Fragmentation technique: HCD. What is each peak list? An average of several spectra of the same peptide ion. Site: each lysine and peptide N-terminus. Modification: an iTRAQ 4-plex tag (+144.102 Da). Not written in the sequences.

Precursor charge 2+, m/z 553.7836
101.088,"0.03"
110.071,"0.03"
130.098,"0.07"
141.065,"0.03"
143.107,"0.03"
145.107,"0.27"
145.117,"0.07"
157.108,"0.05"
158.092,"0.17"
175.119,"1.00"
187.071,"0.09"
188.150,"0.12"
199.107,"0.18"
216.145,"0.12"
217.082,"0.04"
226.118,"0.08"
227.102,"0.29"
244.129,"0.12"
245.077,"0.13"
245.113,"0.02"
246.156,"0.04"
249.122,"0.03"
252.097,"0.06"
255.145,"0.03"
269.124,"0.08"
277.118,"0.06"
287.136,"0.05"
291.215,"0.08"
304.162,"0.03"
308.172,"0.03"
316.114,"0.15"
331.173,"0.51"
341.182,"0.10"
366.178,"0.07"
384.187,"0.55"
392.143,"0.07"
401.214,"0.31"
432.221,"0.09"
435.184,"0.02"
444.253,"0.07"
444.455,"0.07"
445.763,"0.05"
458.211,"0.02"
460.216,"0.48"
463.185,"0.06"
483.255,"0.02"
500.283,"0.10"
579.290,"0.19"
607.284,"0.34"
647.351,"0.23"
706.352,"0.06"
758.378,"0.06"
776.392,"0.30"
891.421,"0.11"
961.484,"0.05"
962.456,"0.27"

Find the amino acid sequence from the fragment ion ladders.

Precursor (2+) at m/z 553.7836: neutral mass 1105.553 Da.

For the y series, read from the C-terminus and start from water plus a proton (19.018):
y1 175.119: +156.101 = R
y2 304.162: +129.043 = E
y3 401.214: +97.052 = P
y4 500.283: +99.069 = V
y5 647.351: +147.068 = F
y6 776.392: +129.041 = E
y7 891.421: +115.029 = D
Delta mass, final y ion to intact peptide (MH+): 215.14 = A with the terminal +144.10

Reading the b ions from the N-terminus, with a proton (1.007) as the start:
b1 216.145: +215.138 = A with the terminal +144.10
b2 331.173: +115.028 = D
b3 460.216: +129.043 = E
b4 607.284: +147.068 = F
b5 706.352: +99.068 = V
Last b -> MH+ - H2O (whole peptide): 382.20 = a gap (residues unknown)

The match is ADEFVPER (calculated mass 1105.553 Da).

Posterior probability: 0.99
Matched peaks: tag ion = 145.107, y1-H2O = 157.108, y1-NH3 = 158.092, y1 = 175.119, a1 = 188.150, int PE-CO = 199.107, b1 = 216.145, int DE-CO = 217.082, int PE = 227.102, int DE = 245.077, int EF-CO = 249.122, int EF = 277.118, y2-NH3 = 287.136, y2 = 304.162, b2 = 331.173, y3-NH3 = 384.187, int DEF = 392.143, y3 = 401.214, a3 = 432.221, b3 = 460.216, y4-NH3 = 483.255, y4 = 500.283, a4 = 579.290, b4 = 607.284, y5 = 647.351, b5 = 706.352, y6-H2O = 758.378, y6 = 776.392, y7 = 891.421